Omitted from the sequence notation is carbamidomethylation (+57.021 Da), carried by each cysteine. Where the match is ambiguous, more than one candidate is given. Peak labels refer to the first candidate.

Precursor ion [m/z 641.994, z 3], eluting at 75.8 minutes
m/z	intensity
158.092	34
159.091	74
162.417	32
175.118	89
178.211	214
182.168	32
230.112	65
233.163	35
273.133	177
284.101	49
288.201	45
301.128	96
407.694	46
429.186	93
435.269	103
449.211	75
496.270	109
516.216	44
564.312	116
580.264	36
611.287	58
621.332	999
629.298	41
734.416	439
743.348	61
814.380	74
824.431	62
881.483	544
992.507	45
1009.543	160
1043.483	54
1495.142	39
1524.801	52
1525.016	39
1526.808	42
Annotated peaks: 175.118 = y1 | 288.201 = y2 | 435.269 = y3 | 564.312 = y4 | 621.332 = y5 | 734.416 = y6 | 881.483 = y7 | 1009.543 = y8 | 301.128 = b2 | 429.186 = b3 | 516.216 = b4 | 629.298 = b5 | 743.348 = b6 | 814.380 = b7 | 1043.483 = b9 | 158.092 = y1-NH3 | 992.507 = y8-NH3 | 496.270 = y8-H2O++ | 284.101 = b2-NH3 | 611.287 = b5-H2O | 273.133 = a2 | 230.112 = internal TQ | 159.091 = W immonium
Likeliest peptide: NWQSINATQFLGEFLR (99%)
Modifications: none | Formula: C88H130N24O25 | Share of listed intensity explained: 84% | Species: Mycolicibacterium smegmatis | Neutral mass: 1922.960 Da | Residues whose order the peaks leave open: N1-W2

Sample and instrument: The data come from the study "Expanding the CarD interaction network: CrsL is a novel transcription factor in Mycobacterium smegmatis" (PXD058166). The biological material was derived from Mycolicibacterium smegmatis. Sample conditions: material: cells; genotype: ApeB-FLAG; treatment: anhydrotetracycline induction; dose: 10 ng/mL anhydrotetracycline; time: stationary phase (24 h); medium: Middlebrook 7H9 with 0.2% glycerol and 0.05% Tween 80; extract: anti-FLAG immunoprecipitation eluate. The digesting enzyme was trypsin. Mass spectrometer Orbitrap Fusion Lumos, fragmentation HCD.